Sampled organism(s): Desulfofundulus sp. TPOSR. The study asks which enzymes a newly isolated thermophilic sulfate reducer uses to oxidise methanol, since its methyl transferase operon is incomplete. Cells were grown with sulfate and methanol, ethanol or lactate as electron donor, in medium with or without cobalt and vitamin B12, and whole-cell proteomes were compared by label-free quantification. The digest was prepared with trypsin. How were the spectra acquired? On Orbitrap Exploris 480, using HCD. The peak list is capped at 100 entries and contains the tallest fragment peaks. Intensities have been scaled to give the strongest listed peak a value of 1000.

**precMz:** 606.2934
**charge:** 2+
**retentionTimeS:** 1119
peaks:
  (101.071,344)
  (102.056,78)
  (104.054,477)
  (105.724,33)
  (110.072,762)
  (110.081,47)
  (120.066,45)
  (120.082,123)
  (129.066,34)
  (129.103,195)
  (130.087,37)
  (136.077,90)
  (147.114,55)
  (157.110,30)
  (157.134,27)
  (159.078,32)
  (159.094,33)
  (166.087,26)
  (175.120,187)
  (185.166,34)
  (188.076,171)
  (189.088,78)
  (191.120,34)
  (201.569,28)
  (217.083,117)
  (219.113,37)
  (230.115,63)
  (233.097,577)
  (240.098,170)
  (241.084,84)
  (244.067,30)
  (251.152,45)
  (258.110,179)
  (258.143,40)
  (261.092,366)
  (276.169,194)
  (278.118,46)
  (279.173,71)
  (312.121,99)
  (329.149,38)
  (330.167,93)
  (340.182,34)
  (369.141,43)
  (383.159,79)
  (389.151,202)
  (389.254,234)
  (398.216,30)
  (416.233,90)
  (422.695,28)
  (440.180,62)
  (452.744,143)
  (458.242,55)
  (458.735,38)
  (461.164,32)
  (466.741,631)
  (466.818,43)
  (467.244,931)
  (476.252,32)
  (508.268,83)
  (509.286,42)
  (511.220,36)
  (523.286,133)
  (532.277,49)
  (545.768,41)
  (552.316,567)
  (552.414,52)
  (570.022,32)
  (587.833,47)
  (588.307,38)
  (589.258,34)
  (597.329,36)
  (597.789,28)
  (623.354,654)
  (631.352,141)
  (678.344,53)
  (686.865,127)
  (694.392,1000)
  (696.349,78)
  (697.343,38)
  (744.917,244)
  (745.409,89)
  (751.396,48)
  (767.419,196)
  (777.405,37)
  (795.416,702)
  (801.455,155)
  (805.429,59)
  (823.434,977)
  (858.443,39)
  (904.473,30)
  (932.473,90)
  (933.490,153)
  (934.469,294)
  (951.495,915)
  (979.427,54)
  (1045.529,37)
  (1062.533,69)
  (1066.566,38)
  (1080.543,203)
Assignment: MEQEAAYLTR
P(correct): 0.99
Could also be: none found
Formula: C51H82N14O18S; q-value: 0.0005; From protein: Cysteine desulfurase IscS (iscS, A0A1M6IDC8); Neutral mass: 1210.572 Da
Explained peaks: imm Q at 101.07 | imm E at 102.06 | imm M at 104.05 | imm Y at 136.08 | y1-H2O+ at 157.11 | y1+ at 175.12 | internal EQ-CO at 230.12 | a2+ at 233.10 | internal EQ-H2O at 240.10 | internal EQ at 258.11 | b2+ at 261.09 | y2+ at 276.17 | internal QEA at 329.15 | b3+ at 389.15 | y3+ at 389.25 | y8-H2O++ at 467.24 | y8++ at 476.25 | y4+ at 552.32 | y5+ at 623.35 | y6+ at 694.39 | y7-H2O+ at 805.43 | y7+ at 823.43 | y8-H2O+ at 933.49 | y8-NH3+ at 934.47 | y8+ at 951.50 | y9-H2O+ at 1062.53 | y9+ at 1080.54